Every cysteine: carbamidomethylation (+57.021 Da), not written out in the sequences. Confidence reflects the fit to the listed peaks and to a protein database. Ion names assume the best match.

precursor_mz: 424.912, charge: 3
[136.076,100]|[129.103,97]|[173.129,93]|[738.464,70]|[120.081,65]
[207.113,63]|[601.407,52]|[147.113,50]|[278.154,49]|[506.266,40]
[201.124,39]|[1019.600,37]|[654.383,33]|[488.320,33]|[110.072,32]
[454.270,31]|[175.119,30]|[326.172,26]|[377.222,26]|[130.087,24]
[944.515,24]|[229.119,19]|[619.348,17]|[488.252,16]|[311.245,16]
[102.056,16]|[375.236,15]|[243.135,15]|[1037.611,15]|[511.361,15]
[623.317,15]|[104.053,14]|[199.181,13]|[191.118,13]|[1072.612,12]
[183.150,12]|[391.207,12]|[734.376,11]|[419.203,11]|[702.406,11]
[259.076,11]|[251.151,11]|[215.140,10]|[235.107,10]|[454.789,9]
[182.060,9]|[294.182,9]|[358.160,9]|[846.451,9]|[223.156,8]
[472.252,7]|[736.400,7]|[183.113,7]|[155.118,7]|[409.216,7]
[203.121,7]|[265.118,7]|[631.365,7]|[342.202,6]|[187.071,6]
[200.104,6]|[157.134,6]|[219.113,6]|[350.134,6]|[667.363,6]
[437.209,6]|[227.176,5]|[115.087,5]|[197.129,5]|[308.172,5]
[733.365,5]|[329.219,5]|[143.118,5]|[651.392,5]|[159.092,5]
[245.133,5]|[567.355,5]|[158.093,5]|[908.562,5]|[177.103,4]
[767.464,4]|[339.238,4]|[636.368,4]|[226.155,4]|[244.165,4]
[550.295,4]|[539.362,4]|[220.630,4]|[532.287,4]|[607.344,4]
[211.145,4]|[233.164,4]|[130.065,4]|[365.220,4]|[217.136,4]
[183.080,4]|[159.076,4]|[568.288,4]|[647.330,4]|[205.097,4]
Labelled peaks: 147.113: y1 +K | 278.154: y2 +M | 377.222: y3 +V | 506.266: y4 +E | 619.348: y5 +I | 734.376: y6 +D | 944.515: y8 +PL | 1072.612: y9 +K | 201.124: b2 +SL | 329.219: b3 +K | 654.383: b6 +PLD | 767.464: b7 +I | 129.103: y1-18 | 130.087: y1-17 | 488.252: y4-18 | 183.113: b2-18 | 636.368: b6-18 | 375.236: b7-18^2 | 173.129: a2 | 326.172: internal PLD | 339.238: internal LKP | 342.202: internal LDI | 358.160: internal DIE | 454.270: internal KPLD | 667.363: internal PLDIEV | 102.056: immonium E | 104.053: immonium M
Best match: SLKPLDIEVMK - 0.99
Cleavages seen: 8 of 10
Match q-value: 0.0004
From protein: Septin-type G domain-containing protein (SMACR_00919, A0A8S8ZRU6)
Termini: one end was not made by the enzyme
Order taken from the database: S1-L2, P4-L5

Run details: Species of origin: Sordaria macrospora. Sample details: material: mycelium; medium: Sordaria Westergaard's medium with 50 nM biotin and 40 mg/L arginine; time: 4 days growth; treatment: biotin boost 10 µM, 30 min; extract: biotin affinity purification (Strep-Tactin). The protease used was trypsin. The mass spectrometer used for acquisition was Q Exactive HF. Note that fragments of known charge are reported as if singly charged.